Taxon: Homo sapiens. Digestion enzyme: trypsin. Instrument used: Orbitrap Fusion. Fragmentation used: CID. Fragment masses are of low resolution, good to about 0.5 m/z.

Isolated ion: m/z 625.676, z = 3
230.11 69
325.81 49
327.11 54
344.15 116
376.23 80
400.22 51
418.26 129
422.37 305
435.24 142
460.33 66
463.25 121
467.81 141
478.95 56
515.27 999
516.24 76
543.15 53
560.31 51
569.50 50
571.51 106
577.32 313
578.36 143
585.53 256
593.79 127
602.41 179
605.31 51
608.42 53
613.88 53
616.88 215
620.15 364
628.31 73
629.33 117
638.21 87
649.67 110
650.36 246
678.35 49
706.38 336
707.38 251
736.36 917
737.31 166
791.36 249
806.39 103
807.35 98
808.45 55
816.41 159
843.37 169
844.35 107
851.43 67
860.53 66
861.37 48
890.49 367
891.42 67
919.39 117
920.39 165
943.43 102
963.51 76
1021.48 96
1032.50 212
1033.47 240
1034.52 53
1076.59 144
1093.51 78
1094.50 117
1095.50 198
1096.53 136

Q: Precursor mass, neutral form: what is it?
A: 1874.006 Da, calculated as (m/z − 1.00728) × 3.

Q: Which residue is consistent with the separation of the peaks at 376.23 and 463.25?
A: The spacing comes out at 87.02. That corresponds to serine (S), residue mass 87.03.

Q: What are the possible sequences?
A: [+229.1629]-DWFQLLHENSK[+229.1629]
Certainty: firm, 99%

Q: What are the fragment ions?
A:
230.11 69 ?
325.81 49 ?
327.11 54 ?
344.15 116 ?
376.23 80 y1
400.22 51 ?
418.26 129 ?
422.37 305 y5^2
435.24 142 ?
460.33 66 b5^2
463.25 121 y2
467.81 141 ?
478.95 56 y6^2
515.27 999 ?
516.24 76 ?
543.15 53 ?
560.31 51 y3-NH3
569.50 50 ?
571.51 106 ?
577.32 313 y3
578.36 143 y3 M+1
585.53 256 b7^2
593.79 127 ?
602.41 179 ?
605.31 51 ?
608.42 53 ?
613.88 53 ?
616.88 215 ?
620.15 364 ?
628.31 73 ?
629.33 117 ?
638.21 87 ?
649.67 110 b8^2
650.36 246 ?
678.35 49 b3
706.38 336 y4
707.38 251 ?
736.36 917 ?
737.31 166 ?
791.36 249 ?
806.39 103 b4
807.35 98 ?
808.45 55 ?
816.41 159 ?
843.37 169 y5
844.35 107 y5 M+1
851.43 67 ?
860.53 66 ?
861.37 48 ?
890.49 367 ?
891.42 67 ?
919.39 117 b5
920.39 165 ?
943.43 102 ?
963.51 76 ?
1021.48 96 ?
1032.50 212 b6
1033.47 240 ?
1034.52 53 ?
1076.59 144 ?
1093.51 78 ?
1094.50 117 ?
1095.50 198 ?
1096.53 136 ?

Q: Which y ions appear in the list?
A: y1, y2, y3, y4, y5 and y6.

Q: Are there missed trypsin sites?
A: None present.

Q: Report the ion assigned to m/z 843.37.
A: The ion y5 accounts for m/z 843.37: the last 5 residues (HENSK), charge 1+.

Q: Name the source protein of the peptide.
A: Testican-2 (SPOCK2, Q92563), residues 213 to 223.